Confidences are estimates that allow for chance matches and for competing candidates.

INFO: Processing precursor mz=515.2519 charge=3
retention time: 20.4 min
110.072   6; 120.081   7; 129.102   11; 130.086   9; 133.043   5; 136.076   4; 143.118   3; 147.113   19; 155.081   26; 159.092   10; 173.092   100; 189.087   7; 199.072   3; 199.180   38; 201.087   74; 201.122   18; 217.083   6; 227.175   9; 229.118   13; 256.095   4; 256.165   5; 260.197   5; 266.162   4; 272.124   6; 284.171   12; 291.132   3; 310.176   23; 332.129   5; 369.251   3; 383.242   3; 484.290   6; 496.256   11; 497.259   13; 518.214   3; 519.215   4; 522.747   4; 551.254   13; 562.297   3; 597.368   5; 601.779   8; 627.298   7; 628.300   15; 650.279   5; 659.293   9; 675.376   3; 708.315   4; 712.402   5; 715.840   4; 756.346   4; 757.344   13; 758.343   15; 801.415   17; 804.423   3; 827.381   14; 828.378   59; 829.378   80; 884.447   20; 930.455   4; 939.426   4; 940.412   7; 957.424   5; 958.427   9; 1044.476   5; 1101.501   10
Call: LLDTGC[Carbamidomethyl]GDDLTVHK - 99%
PTMs: carbamidomethylation on C6
Molecular formula: C64H106N18O24S
Cleavages seen: 12 of 13
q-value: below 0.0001
Residues whose order the peaks leave open: G7-D8
Peak identities:
imm H: 110.072
y1-18: 129.102
y1-17: 130.086
imm C(cam): 133.043
y1: 147.113
a2: 199.180
b2: 227.175
y2-18: 266.162
y2: 284.171
y3: 383.242
y4: 484.290
y9^2: 522.747
y10^2: 551.254
y5: 597.368
y11^2: 601.779
y12-18^2: 650.279
y12^2: 659.293
y6: 712.402
y13^2: 715.840
y8: 884.447
y9: 1044.476
y10: 1101.501
Probable second peptide in the scan: AEAEMWYK (2+), giving b2 201.087, b3 272.124, y2 310.176, y3 496.256, y4 627.298, y6 827.381

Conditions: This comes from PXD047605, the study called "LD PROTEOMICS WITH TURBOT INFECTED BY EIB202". The sample is from Scophthalmus maximus. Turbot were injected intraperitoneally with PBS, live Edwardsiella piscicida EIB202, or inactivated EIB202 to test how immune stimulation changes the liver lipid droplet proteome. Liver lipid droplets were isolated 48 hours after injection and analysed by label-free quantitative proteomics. Experimental condition: material: liver lipid droplets; time: 48 hours post-injection; treatment: PBS injection (control). Digestion enzyme: trypsin. Run on Q Exactive HF, fragmented with HCD.